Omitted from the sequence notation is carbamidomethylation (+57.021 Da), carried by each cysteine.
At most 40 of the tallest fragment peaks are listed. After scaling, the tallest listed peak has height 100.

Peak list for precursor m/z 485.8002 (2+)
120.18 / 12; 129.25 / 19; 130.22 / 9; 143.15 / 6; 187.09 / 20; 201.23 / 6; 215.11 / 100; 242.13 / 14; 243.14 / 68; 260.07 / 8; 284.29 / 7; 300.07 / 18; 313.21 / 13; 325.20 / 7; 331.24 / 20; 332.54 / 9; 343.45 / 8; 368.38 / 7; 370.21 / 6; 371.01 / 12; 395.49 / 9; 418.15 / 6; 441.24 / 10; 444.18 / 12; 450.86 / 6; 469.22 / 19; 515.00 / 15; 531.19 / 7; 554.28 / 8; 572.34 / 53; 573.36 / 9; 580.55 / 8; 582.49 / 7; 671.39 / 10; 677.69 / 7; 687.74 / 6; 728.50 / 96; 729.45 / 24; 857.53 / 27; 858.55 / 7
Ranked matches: {"IEGVGAIALK": "near certain"}
Modified residues: none
Molecular formula: C44H79N11O13
Calculated mass: 969.5859 Da
Precursor neutral mass: 969.586 Da
Stretches of unproven order: G5-A6, L9-K10
Peak labels: a2 215.11 | y2-H2O 242.13 | b2 243.14 | y2 260.07 | b3 300.07 | y3-H2O 313.21 | y3 331.24 | y4 444.18 | y6-H2O 554.28 | y6 572.34 | y6 M+1 573.36 | y7 671.39 | y8 728.50 | y8 M+1 729.45 | y9 857.53 | y9 M+1 858.55

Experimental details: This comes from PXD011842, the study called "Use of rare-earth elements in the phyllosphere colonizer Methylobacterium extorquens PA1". The biological material was derived from Methylorubrum extorquens PA1. The digestion used trypsin. Fragment spectra were generated by HCD and measured on Orbitrap Fusion. Expect fragment mass errors of up to 0.5 m/z.